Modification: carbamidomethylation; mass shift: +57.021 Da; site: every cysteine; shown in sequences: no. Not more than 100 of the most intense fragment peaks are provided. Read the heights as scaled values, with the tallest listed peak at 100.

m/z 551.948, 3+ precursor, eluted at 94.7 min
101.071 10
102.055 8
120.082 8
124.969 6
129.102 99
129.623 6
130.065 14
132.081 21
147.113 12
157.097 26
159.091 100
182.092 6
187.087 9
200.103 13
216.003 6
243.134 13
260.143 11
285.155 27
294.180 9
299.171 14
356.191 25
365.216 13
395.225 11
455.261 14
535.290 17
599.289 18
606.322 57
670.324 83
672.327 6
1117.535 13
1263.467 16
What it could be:
1. GVQAVIETWASM[Oxidation]AFK (firm)
PTMs: oxidation on M12
Chemical formula: C75H116N18O22S
Species: Drosophila melanogaster
Order not fixed by the main ion series: G1-V2, I6-W9, S11-M12
Annotation:
* 159.091 = Imm-W
* 129.102 = a2
* 670.324 = y6
* 606.322 = y6-CH4SO
* 285.155 = b3
* 157.097 = b2
* 356.191 = b4
* 599.289 = y5
* 535.290 = y5-CH4SO
* 455.261 = b5
* 299.171 = VQA internal
* 365.216 = y3
* 243.134 = IE internal
* 200.103 = QA internal
* 147.113 = y1
* 101.071 = Imm-Q
* 294.180 = y2
* 102.055 = Imm-E
* 120.082 = Imm-F

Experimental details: The sample was obtained from Drosophila melanogaster. Sample conditions: strain: w1118; material: sperm from seminal vesicles; time: 7 days old; medium: cornmeal medium. Digestion: trypsin. Spectrometer: Q Exactive.